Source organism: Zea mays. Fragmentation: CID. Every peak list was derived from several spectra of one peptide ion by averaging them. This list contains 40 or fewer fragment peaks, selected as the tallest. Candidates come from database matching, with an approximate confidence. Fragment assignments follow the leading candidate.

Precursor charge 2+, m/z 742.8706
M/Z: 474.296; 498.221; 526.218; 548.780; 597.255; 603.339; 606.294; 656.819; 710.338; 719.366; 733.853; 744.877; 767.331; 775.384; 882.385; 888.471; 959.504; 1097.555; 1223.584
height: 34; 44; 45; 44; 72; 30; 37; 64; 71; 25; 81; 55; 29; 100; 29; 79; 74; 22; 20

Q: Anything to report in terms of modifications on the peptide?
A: No modification to report.

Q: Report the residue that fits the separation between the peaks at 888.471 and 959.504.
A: The gap amounts to 71.033; the matching residue is alanine (A) at residue mass 71.037.

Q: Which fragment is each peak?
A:
474.296: y4+
603.339: y5+
775.384: y7+
888.471: y8+
959.504: y9+
548.780: y10++
606.294: y11++
656.819: y12++
526.218: b5+
597.255: b6+
710.338: b7+
882.385: b9+
498.221: a5+
733.853: prec-H2O++

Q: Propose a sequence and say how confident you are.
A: TATDHAIGDEVVTR
Confidence: 0.99

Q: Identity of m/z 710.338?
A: m/z 710.338 corresponds to b7+, i.e. the first 7 residues (TATDHAI), charge 1+.

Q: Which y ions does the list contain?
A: y4, y5, y7, y8, y9, y10, y11 and y12.

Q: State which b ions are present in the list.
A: b5, b6, b7 and b9.